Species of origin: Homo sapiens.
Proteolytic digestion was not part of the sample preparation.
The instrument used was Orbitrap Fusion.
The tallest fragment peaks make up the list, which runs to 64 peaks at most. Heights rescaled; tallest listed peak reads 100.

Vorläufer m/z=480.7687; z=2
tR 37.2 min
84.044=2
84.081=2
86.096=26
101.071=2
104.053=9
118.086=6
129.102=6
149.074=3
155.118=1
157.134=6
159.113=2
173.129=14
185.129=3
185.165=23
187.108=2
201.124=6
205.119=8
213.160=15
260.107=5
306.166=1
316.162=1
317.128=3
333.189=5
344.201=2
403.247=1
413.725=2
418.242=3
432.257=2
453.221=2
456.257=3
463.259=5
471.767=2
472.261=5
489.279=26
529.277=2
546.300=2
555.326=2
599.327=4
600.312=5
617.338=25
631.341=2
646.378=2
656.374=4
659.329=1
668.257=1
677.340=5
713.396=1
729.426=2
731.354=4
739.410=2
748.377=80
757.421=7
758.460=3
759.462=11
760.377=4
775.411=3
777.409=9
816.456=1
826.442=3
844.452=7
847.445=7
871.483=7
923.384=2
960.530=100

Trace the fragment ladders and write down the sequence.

Since the precursor at m/z 480.7687 has charge 2+, its neutral mass is 959.523 Da.

y ions: C-terminus first, starting mass water plus a proton (19.018):
y ion 333.189: +314.171 = perhaps K + W (order unknown)
y ion 432.257: +99.068 = V
y ion 489.279: +57.022 = G
y ion 617.338: +128.059 = Q
y ion 748.377: +131.039 = M
y ion 847.445: +99.068 = V
From: last y ion; to: whole peptide (MH+); difference: 113.09 = L/I

b ladder, read from the N-terminal end, beginning with a proton (1.007):
b2 213.160: +212.153 = perhaps L/I + V (order unknown)
b3 344.201: +131.041 = M
b4 472.261: +128.060 = Q
b5 529.277: +57.016 = G
b ion 871.483: +342.206 = a stretch of undetermined residues
From the final b ion to the whole peptide (MH+ minus water): 71.04 = A

Given the precursor mass, the b ion at 871.483 and the y ion at 333.189 break bonds that are 243.13 apart: perhaps D + K, or R + S (order unknown)

Together the steps give LVMQGV<243.13>A, with each open stretch written as its mass. Each L may be isoleucine.

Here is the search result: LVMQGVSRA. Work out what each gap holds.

The gap of 243.13 is SR, calculated 243.133.
Whole peptide: calculated 959.522 Da, measured 959.523.

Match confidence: firm, 99%
Fragment matches: Q-NH3 immonium 84.044, L/I immonium 86.096, Q immonium 101.071, M immonium 104.053, int(VS-CO) 159.113, a2 185.165, int(VS) 187.108, b2 213.160, int(MQ) 260.107, y3-NH3 316.162, int(MQG) 317.128, y3 333.189, b3 344.201, y4 432.257, p-H2O++ 471.767, b4 472.261, y5 489.279, b5 529.277, y6-H2O 599.327, y6-NH3 600.312, y6 617.338, y7-NH3 731.354, y7 748.377, y8 847.445, b8 871.483, p 960.530
Likely also present: AIDRVTTSV, 2+, precursor 481.27. Ions: y1 118.086, b2 185.129, y2 205.119, y3 306.166, b4 456.257, b5 555.326, b6 656.374, b7 757.421, y7 777.409, b8 844.452